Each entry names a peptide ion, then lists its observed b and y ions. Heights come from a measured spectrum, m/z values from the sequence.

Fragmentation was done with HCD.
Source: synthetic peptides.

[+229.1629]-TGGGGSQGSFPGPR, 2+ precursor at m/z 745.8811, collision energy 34
{1065.516, 100%} (b10)
{331.218, 82%} (b1)
{426.246, 80%} (y4)
{918.448, 77%} (b9)
{1160.544, 77%} (y13)
{388.239, 27%} (b2)
{774.394, 23%} (b7)
{1103.523, 23%} (y12)
{646.336, 22%} (b6)
{717.368, 22%} (y7)
{1219.590, 22%} (b12)
{573.314, 20%} (y5)
{175.119, 18%} (y1)
{445.261, 18%} (b3)
{1046.501, 18%} (y11)
{831.416, 15%} (b8)
{559.304, 12%} (b5)
{845.426, 12%} (y8)
{989.480, 12%} (y10)
{272.172, 10%} (y2)
{502.282, 10%} (b4)
{932.458, 10%} (y9)
{660.346, 8%} (y6)
{329.193, 5%} (y3)

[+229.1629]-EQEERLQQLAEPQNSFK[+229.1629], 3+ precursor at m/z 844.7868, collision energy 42
{376.276, 100%} (y1)
{359.213, 53%} (b1)
{523.344, 43%} (y2)
{635.833, 42%} (b8^2+)
{616.314, 40%} (b3)
{610.376, 39%} (y3)
{487.271, 37%} (b2)
{724.419, 35%} (y4)
{949.530, 31%} (y6)
{745.357, 26%} (b4)
{692.375, 21%} (b9^2+)
{792.415, 21%} (b11^2+)
{571.804, 18%} (b7^2+)
{451.232, 17%} (b5^2+)
{727.894, 17%} (b10^2+)
{852.478, 7%} (y5)
{901.458, 7%} (b5)
{1142.600, 5%} (b7)
{1270.659, 5%} (b8)
{1383.743, 4%} (b9)
{1454.780, 4%} (b10)
{1014.542, 3%} (b6)
{1583.823, 3%} (b11)
{507.775, 2%} (b6^2+)
{1078.573, 2%} (y7)
{1149.610, 2%} (y8)

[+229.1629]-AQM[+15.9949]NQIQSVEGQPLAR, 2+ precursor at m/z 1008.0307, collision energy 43
{301.207, 100%} (b1)
{429.266, 77%} (b2)
{175.119, 61%} (y1)
{641.373, 53%} (y6)
{456.293, 45%} (y4)
{1084.575, 12%} (y10)
{246.156, 11%} (y2)
{956.516, 11%} (y9)
{770.416, 9%} (y7)
{869.484, 9%} (y8)
{818.403, 7%} (b5)
{1197.659, 6%} (y11)
{576.301, 4%} (b3)
{584.352, 4%} (y5)
{1439.760, 4%} (y13)
{690.344, 3%} (b4)
{931.487, 3%} (b6)
{1325.717, 3%} (y12)
{359.240, 2%} (y3)
{1059.545, 1%} (b7)